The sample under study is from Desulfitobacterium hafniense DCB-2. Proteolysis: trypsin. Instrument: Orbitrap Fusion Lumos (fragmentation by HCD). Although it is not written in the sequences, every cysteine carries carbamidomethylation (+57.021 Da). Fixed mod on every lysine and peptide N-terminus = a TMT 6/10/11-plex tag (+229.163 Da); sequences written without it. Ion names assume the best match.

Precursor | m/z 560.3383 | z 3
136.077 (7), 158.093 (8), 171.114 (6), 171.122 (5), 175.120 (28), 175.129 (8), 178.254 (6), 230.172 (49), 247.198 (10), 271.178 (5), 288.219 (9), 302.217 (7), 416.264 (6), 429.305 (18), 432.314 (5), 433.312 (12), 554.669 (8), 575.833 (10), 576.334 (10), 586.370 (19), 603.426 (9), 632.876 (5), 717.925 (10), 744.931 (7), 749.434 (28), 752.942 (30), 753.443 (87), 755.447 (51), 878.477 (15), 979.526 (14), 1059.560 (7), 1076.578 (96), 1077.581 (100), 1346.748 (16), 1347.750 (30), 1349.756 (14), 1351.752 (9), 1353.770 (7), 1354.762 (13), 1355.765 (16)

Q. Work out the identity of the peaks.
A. 230.172 [whole tag] | 752.942 [b9++] | 175.120 [y1] | 749.434 [y6] | 586.370 [y5] | 878.477 [y7] | 979.526 [y8] | 576.334 [b6++ 13C] | 575.833 [b6++] | 158.093 [y1-NH3] | 136.077 [imm Y] | 416.264 [y3] | 271.178 [y2-NH3]

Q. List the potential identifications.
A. KP(ox)TEYGIQLR, fairly high

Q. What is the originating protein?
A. Small ribosomal subunit protein uS4 (rpsD, B8G1Z3), residues 50 to 59.

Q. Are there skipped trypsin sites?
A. No.

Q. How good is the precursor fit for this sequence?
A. The error is +6.6 ppm relative to the theoretical m/z of 560.3346.